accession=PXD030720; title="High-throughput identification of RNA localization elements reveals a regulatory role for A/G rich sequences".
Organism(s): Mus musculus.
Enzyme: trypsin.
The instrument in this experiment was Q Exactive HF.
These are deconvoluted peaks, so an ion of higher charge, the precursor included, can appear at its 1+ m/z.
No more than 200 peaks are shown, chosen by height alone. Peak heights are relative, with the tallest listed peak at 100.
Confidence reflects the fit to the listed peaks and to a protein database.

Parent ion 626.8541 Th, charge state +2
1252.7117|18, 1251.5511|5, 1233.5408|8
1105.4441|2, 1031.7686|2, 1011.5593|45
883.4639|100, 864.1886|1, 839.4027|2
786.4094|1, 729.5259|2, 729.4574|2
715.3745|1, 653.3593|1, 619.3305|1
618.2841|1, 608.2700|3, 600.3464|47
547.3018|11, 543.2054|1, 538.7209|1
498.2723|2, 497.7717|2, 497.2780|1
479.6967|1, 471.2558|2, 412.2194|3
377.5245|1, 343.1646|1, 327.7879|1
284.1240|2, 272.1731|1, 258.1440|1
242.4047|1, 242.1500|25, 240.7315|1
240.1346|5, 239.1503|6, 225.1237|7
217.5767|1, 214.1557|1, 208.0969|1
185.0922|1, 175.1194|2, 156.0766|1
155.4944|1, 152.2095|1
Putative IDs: {"LQKPADPVAASR": 0.99}
Modified residues: none
Elemental formula: C54H93N17O17
Error: +0.1 ppm
Species: Mus musculus
Assignments: y1 175.1194 | y6 600.3464 | y7 715.3745 | y8 786.4094 | y9 883.4639 | y10 1011.5593 | b2 242.1500 | b6 653.3593 | y10-H2O^2 497.2780 | y10-NH3^2 497.7717 | b2-NH3 225.1237 | a2 214.1557 | internal PAD 284.1240 | internal KPAD 412.2194 | y10-NH3^2 iso1 498.2723